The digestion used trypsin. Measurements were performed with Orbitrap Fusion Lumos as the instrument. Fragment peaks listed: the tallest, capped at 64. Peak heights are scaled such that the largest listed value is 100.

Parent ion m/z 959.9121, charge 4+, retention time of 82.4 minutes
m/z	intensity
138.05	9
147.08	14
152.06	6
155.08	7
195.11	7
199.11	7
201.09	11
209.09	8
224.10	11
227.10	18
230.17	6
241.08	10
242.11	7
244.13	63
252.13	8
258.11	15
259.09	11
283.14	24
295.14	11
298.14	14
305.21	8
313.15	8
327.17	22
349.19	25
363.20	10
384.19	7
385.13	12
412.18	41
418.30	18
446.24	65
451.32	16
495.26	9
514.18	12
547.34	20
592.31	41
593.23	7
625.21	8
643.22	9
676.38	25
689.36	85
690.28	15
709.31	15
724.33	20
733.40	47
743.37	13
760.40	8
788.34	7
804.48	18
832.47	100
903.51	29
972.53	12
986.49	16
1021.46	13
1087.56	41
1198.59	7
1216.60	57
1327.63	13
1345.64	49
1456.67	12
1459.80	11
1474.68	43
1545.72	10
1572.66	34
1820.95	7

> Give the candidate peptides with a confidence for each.
[+304.2071]-LEEGVAS[+79.9663]DEEEAEGAEPGSAPGQEPEAPPPAT[+79.9663]PQ - 0.99

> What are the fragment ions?
147.08 y1, 155.08 internal PG, 195.11 internal PP, 201.09 internal EA, 224.10 internal PGS-H2O, 227.10 y2-NH3, 241.08 internal EE-H2O, 242.11 internal PGS, 244.13 y2, 258.11 internal QE, 259.09 internal EE, 283.14 internal PGQ, 298.14 internal AEP, 305.21 intact tag, 313.15 internal PGSA, 327.17 y3-H3PO4, 363.20 internal APPP, 412.18 internal PGQE, 418.30 b1, 495.26 y5-H3PO4, 547.34 b2, 592.31 y6-H3PO4, 593.23 y5, 676.38 b3, 689.36 y7-H3PO4, 690.28 y6, 733.40 b4, 760.40 y8-H3PO4, 804.48 a5, 832.47 b5, 903.51 b6, 972.53 b7-H3PO4, 986.49 y10-H3PO4, 1087.56 b8-H3PO4, 1216.60 b9-H3PO4, 1345.64 b10-H3PO4, 1474.68 b11-H3PO4, 1545.72 b12-H3PO4, 1572.66 b11

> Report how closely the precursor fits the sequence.
Computed m/z 959.9123, giving -0.2 ppm error.